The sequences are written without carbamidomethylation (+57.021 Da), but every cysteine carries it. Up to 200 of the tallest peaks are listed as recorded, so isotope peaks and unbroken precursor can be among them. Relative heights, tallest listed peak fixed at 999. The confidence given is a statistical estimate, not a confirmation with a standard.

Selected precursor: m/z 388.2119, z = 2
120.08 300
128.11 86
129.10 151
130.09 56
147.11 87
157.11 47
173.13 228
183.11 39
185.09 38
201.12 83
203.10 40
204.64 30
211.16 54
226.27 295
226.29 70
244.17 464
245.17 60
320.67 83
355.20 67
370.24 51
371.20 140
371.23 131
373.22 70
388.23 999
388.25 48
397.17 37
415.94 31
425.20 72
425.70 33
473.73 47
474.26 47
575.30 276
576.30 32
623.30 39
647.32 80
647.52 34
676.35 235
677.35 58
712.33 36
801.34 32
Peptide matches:
1. VTTTEPK, probability 0.99
Monoisotopic mass: 774.4123 Da
Precursor error: -4.0 ppm
Matched intensity: 41%
Backbone bonds with an ion: 5 of 6
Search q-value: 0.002
Taxon: Chlamydomonas reinhardtii
Order not shown by the fragments: T4-E5
Explained peaks:
m/z 147.11: y1
m/z 244.17: y2
m/z 474.26: y4
m/z 575.30: y5
m/z 676.35: y6
m/z 201.12: b2
m/z 129.10: y1-H2O
m/z 130.09: y1-NH3
m/z 355.20: y3-H2O
m/z 183.11: b2-H2O
m/z 173.13: a2
m/z 185.09: int. TT-H2O
m/z 203.10: int. TT
m/z 245.17: y2 isotope
m/z 576.30: y5 isotope
m/z 677.35: y6 isotope

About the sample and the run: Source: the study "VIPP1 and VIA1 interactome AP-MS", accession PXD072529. Species in the dataset: Synechocystis sp. PCC 6803 and Chlamydomonas reinhardtii. The study identifies interaction partners of the chloroplast protein VIA1 and the thylakoid remodelling factor VIPP1, using FLAG and anti-VIPP1 co-immunoprecipitation with mass spectrometry in Chlamydomonas reinhardtii under standard and high light, in wild type and via1 backgrounds, with bead-only or untagged controls. A FLAG IP of a tagged VIA1 ortholog in Synechocystis sp. PCC 6803 tests conservation. Recorded for this sample: extract: co-immunoprecipitation eluate, in-gel trypsin digest. Enzyme used for proteolysis: trypsin. Fragmentation used: HCD.